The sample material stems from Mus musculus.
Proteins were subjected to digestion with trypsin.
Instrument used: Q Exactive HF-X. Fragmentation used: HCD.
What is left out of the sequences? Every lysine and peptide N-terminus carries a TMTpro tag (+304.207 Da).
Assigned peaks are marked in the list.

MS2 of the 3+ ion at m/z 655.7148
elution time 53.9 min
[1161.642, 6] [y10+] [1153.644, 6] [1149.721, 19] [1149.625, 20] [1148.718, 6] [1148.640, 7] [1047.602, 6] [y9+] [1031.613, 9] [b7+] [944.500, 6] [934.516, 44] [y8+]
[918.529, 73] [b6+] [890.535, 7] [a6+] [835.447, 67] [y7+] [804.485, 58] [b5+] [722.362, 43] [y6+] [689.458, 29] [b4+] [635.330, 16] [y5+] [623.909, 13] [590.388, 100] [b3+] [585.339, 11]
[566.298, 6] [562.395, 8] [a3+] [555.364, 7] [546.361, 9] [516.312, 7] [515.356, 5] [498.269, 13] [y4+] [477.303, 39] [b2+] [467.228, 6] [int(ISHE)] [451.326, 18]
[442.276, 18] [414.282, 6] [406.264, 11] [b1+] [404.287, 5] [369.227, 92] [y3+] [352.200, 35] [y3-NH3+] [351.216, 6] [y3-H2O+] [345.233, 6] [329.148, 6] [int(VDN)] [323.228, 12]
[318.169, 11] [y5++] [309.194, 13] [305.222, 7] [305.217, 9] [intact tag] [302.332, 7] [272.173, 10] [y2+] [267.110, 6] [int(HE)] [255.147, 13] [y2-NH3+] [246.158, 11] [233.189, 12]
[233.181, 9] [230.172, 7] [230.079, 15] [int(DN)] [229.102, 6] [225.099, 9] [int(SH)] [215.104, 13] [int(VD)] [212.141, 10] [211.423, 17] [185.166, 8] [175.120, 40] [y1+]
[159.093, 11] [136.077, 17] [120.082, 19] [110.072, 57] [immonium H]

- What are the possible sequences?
  TALVDNIVISHEPPR, 0.99

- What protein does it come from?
  Cilia- and flagella-associated protein 251 (Cfap251, E9Q743), residues 299 to 313.